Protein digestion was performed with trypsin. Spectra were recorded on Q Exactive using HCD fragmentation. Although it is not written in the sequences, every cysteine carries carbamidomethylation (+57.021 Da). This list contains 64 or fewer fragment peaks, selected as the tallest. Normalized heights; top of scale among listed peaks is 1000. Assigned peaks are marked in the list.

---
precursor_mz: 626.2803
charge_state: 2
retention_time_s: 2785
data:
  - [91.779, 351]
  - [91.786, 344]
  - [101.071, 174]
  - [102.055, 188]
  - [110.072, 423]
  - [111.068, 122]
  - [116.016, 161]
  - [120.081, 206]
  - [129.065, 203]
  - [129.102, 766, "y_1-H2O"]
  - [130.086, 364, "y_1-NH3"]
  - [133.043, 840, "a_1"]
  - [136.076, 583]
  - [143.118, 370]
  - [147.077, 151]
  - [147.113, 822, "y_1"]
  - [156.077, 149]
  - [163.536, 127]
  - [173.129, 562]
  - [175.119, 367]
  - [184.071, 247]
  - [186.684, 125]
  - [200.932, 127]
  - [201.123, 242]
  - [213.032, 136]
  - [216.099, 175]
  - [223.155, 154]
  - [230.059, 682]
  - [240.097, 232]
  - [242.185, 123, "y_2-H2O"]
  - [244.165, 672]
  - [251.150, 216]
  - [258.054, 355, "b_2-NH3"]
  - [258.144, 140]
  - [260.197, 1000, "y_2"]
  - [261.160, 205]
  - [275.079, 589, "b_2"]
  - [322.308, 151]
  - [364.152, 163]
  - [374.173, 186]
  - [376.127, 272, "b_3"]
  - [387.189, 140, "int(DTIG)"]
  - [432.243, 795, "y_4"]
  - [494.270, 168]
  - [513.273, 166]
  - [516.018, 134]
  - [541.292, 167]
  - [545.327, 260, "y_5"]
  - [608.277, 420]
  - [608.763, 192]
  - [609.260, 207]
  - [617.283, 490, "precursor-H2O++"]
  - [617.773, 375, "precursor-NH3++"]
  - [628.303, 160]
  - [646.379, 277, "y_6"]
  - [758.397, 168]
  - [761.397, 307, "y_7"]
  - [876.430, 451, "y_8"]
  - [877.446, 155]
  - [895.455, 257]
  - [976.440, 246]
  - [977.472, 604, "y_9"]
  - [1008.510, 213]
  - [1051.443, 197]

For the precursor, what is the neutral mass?
It is 1250.546 Da, since (m/z − 1.00728) × 2 gives that value.

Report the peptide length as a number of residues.
Its length is 11 residues.

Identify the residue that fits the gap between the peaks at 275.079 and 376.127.
The separation is 101.048, consistent with threonine (T) at residue mass 101.048.

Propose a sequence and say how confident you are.
- CNTDDTIGDLK | 0.99
Another precursor seems to contribute: GISVHISNAEPK (2+, m/z 626.34): y_2 244.165, b_3 258.144, b_5 494.270, y_7 758.397, y_8 895.455, b_10 1008.510